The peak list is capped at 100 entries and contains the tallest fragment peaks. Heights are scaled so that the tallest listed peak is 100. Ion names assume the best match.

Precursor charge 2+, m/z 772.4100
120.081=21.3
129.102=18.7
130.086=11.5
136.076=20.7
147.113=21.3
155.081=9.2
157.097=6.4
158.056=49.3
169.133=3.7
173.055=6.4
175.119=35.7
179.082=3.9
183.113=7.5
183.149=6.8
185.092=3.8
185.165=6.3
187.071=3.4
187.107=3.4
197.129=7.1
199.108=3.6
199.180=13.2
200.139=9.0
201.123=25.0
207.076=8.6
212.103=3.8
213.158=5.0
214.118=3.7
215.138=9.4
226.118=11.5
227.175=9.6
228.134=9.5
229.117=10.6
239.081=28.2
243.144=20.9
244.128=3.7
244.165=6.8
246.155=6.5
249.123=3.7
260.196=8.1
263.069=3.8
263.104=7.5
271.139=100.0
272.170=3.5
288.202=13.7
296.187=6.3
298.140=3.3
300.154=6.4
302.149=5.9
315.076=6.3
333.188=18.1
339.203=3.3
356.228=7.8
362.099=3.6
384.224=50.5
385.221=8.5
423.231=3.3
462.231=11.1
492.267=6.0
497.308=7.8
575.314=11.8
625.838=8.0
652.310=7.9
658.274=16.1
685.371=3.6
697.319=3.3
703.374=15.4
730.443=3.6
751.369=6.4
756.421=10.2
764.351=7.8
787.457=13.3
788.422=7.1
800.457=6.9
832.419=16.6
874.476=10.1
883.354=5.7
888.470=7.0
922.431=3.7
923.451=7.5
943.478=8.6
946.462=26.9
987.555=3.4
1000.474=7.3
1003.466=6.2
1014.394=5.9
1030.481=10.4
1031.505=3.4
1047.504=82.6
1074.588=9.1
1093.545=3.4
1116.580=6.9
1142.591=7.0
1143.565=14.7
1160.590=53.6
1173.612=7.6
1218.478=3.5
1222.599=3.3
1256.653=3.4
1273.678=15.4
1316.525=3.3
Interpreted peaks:
175.119 y1
246.155 y2
333.188 y3
462.231 y4
575.314 y5
703.374 y6
832.419 y7
946.462 y8
1047.504 y9
1160.590 y10
1273.678 y11
158.056 b1
271.139 b2
384.224 b3
497.308 b4
1030.481 y9-NH3
1143.565 y10-NH3
1256.653 y11-NH3
243.144 a2
356.228 a3
197.129 int(LT-H2O)
199.180 int(IL-CO)
215.138 int(LT)
227.175 int(IL)
Suggested sequence: [Carbamyl]-NILLTNEQLESAR (confidence 90%)
Source protein: Sideroflexin-1 (SFXN1, Q9H9B4) | Organism: Homo sapiens | Neutral mass: 1542.805 Da | Stretches of unproven order: none

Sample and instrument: The origin of the sample is Homo sapiens. Sample details: run type: fraction series; strain: HEK293; material: cells; dose: 250 µg peptide; fraction: 01. Proteolysis was carried out with trypsin. Which fragmentation method? HCD.